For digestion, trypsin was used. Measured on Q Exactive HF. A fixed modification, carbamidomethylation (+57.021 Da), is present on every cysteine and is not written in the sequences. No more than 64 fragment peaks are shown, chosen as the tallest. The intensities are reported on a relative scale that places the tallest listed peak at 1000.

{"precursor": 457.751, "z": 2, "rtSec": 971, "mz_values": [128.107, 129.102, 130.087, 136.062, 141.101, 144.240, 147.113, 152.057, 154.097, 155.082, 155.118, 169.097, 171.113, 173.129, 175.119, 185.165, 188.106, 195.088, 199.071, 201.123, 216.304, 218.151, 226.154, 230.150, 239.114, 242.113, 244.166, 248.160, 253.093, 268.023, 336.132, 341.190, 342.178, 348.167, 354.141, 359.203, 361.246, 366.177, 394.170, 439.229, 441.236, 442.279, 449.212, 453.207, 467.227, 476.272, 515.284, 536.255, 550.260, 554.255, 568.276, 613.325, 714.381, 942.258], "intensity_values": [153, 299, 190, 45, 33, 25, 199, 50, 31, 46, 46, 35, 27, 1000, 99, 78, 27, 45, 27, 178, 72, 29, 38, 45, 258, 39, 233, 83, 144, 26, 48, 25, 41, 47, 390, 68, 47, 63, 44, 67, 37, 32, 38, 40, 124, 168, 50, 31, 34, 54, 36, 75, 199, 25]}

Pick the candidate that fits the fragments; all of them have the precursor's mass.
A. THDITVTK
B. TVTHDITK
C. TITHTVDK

B. Per candidate, the matched b and y ions number 6 for A, 9 for B and 1 for C.

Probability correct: 99%
Assigned peaks: [(129.102, "y1-H2O"), (130.087, "y1-NH3"), (147.113, "y1"), (173.129, "a2"), (201.123, "b2"), (230.150, "y2-H2O"), (239.114, "internal TH"), (248.160, "y2"), (253.093, "internal HD"), (336.132, "internal THD-H2O"), (354.141, "internal THD"), (361.246, "y3"), (366.177, "internal HDI"), (439.229, "b4"), (453.207, "internal VTHD"), (467.227, "internal THDI"), (476.272, "y4"), (554.255, "b5"), (613.325, "y5"), (714.381, "y6")]